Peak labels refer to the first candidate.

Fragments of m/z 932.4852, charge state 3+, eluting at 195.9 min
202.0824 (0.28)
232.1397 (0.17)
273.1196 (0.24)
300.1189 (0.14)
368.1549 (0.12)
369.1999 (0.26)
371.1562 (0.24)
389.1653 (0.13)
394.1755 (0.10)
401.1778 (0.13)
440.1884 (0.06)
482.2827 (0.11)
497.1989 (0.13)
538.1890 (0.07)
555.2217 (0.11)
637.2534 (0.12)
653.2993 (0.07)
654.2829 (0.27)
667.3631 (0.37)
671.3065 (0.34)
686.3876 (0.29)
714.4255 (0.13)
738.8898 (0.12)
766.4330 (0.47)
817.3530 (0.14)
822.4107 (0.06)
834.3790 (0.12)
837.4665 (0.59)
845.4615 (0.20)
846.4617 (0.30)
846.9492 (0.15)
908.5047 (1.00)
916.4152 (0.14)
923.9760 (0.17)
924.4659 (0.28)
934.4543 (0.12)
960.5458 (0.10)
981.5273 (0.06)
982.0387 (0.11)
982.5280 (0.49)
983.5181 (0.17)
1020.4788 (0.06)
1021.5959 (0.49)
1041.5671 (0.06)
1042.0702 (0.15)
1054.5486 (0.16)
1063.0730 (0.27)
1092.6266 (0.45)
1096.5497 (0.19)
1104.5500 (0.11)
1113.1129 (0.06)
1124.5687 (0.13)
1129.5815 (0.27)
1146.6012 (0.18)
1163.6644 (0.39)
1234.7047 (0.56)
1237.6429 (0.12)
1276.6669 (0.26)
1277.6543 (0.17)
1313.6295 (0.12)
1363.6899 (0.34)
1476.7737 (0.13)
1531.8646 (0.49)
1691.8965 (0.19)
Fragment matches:
y2 232.1397
y3 369.1999
y4 482.2827
y6 667.3631
y7 766.4330
y8 837.4665
y9 908.5047
y10 1021.5959
y11 1092.6266
y12 1163.6644
y13 1234.7047
y16 1531.8646
y17 1691.8965
y17^2 846.4617
y19^2 981.5273
y20^2 1063.0730
b2 202.0824
b3 273.1196
b4 401.1778
b7 671.3065
b8 834.3790
b10 1104.5500
y20-NH3^2 1054.5486
b5-H2O 440.1884
b6-NH3 555.2217
b7-H2O 653.2993
b7-NH3 654.2829
b8-NH3 817.3530
b9-NH3 916.4152
Candidate: NSAQGNVYVK[Carbamyl]C[Carbamidomethyl]PSIAAAIAAVNALHGR
Reliability: 0.99
Alternatives: none
Mods: carbamylation on K10 and carbamidomethylation on C11
Elemental formula: C119H195N39O37S
Mass error: +1.5 ppm
Bonds covered: 18 of 26
Protein: RNA-binding protein 39 (RBM39, Q14498)
Position in protein: 468-494
Species: Homo sapiens
Precursor neutral mass: 2794.434 Da
Order not shown by the fragments: N1-S2, G5-V7, V9-K10, P12-I14, N22-A23, G26-R27

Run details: The sample is from Homo sapiens. Recorded for this sample: strain: LoVo. Proteolytic enzyme: trypsin. Peptides were fragmented with HCD.